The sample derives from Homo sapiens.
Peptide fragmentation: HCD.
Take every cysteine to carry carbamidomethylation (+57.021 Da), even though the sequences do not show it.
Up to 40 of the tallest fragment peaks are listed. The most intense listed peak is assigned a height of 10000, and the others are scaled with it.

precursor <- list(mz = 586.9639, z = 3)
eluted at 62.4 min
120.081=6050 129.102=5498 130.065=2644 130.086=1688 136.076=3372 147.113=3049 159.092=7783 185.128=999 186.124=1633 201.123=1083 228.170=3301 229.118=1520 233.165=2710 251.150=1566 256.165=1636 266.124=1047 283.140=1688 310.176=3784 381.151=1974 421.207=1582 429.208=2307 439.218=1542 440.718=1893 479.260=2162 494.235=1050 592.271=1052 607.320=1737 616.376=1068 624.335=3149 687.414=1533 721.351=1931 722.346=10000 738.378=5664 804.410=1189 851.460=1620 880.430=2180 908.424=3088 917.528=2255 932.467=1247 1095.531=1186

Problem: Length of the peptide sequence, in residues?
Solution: Peptide length = 14 residues.

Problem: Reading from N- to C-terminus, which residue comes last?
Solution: Residue: lysine (K).

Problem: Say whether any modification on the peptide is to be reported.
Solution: Yes, it carries acetylation on the N-terminus.

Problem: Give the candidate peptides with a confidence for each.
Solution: (ac)-TVVHQDWLNGKEYK [very high]

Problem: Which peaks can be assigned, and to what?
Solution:
129.102,y1-H2O
130.086,y1-NH3
136.076,immonium Y
147.113,y1
159.092,immonium W
186.124,internal-GK
266.124,internal-HQ
310.176,y2
381.151,internal-HQD
421.207,y3-H2O
429.208,internal-NGKE
439.218,y3
479.260,b4
607.320,b5
624.335,y5
721.351,y6-NH3
722.346,b6
738.378,y6
851.460,y7
880.430,a7
908.424,b7